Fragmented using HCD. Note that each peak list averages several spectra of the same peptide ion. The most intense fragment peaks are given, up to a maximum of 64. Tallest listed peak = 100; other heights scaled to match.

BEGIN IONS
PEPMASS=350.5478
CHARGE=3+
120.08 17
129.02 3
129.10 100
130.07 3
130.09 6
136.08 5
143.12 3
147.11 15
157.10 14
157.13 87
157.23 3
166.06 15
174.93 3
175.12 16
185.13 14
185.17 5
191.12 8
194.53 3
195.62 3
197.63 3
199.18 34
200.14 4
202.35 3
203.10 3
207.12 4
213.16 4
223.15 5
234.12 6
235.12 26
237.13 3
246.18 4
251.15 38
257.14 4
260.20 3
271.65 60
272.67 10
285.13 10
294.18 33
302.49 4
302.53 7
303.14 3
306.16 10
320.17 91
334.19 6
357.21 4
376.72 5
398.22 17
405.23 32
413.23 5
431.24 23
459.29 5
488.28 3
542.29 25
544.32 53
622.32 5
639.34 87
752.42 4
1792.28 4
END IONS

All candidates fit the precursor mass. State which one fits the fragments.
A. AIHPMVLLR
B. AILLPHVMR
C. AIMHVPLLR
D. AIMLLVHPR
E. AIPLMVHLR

The answer is B.

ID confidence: very high
Explained peaks:
- 157.13: a2
- 175.12: y1
- 185.13: b2
- 207.12: internal-PH-CO
- 235.12: internal-PH
- 237.13: internal-HV
- 271.65: y4²⁺
- 306.16: y2
- 320.17: y5²⁺
- 334.19: internal-PHV
- 376.72: y6²⁺
- 405.23: y3
- 542.29: y4
- 622.32: y5-NH3
- 639.34: y5
- 752.42: y6